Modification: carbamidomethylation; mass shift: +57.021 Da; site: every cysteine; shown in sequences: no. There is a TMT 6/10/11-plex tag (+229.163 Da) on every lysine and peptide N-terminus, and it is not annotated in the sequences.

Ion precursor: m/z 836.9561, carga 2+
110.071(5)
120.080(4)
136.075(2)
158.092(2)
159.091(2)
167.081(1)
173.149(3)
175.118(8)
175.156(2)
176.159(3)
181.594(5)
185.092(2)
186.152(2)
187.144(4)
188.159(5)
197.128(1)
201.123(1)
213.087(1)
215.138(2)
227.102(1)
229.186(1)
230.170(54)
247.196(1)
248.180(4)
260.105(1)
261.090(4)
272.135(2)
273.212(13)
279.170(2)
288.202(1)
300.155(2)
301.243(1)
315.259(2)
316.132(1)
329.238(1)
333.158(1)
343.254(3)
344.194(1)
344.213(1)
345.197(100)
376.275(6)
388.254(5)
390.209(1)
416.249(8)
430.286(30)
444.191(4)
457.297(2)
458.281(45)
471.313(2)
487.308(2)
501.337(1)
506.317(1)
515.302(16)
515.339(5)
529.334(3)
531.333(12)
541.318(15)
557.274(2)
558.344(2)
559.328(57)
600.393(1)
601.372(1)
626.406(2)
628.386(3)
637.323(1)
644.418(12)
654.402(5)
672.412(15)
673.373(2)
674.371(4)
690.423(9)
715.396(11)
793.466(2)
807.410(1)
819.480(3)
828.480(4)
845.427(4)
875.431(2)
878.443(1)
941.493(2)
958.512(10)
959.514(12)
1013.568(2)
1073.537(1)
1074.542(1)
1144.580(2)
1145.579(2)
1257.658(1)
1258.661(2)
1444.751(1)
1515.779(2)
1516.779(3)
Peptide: WIADLPSMQLNR
Reliability: 0.90
Mods: only the fixed ones
Explained intensity: 22%
Bonds covered: 6 of 11
Neutral mass: 1671.898 Da
Peak identities: 158.09 y_1-NH3+ | 159.09 W immonium | 175.12 y_1+ | 230.17 intact tag | 272.14 y_2-NH3+ | 388.25 a_1+ | 416.25 b_1+ | 501.34 a_2+ | 529.33 b_2+ | 715.40 b_4+ | 828.48 b_5+ | 845.43 y_7+ | 941.49 y_8-NH3+ | 958.51 y_8+ | 959.51 y_8+ 13C | 1073.54 y_9+ | 1074.54 y_9+ 13C | 1144.58 y_10+ | 1257.66 y_11+

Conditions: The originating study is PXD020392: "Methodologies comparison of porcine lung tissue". The origin of the sample is Sus scrofa domesticus. The study compares lung proteomes of control pigs and pigs that breathed hydrogen sulfide, using this as a test case for MS2, SPS-MS3 and real-time-search MS3 acquisition of TMT-labelled peptides. All conditions are pooled in one TMT 11-plex, so each run holds a mix of control and H2S samples and differs only in acquisition method. The sample: material: lung tissue; tmt mix: control and hydrogen sulfide inhalation lung samples; fraction: fraction 4. The protein sample was treated with trypsin for digestion. The instrument was Orbitrap Fusion Lumos, and the fragmentation method was HCD.